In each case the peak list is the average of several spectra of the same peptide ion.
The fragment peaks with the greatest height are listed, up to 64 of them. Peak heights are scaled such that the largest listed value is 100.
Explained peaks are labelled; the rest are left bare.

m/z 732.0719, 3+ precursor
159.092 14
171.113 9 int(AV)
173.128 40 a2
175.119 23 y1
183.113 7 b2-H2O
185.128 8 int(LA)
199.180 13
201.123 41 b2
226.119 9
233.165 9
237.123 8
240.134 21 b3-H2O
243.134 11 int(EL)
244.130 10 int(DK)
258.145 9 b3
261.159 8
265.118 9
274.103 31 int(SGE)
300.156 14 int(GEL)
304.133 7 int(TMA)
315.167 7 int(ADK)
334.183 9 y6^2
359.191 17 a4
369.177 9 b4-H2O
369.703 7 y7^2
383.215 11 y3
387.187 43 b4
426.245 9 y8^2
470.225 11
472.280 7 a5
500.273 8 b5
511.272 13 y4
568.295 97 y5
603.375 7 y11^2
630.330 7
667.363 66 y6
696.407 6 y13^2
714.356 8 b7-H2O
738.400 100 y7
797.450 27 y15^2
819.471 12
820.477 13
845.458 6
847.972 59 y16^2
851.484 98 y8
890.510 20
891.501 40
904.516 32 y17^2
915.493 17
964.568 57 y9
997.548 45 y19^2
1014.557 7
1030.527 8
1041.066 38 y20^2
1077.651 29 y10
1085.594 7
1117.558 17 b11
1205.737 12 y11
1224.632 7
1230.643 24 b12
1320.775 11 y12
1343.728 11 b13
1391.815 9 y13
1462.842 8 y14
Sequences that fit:
  LSGELTMAADKIILAVGQHAR 0.99
Theoretical neutral mass: 2193.1940 Da
Share of listed intensity explained: 84%
Backbone bonds with an ion: 19 of 20
Species: Escherichia coli
Order not shown by the fragments: H19-A20

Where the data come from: The material is from Escherichia coli. Spectra were acquired by HCD fragmentation.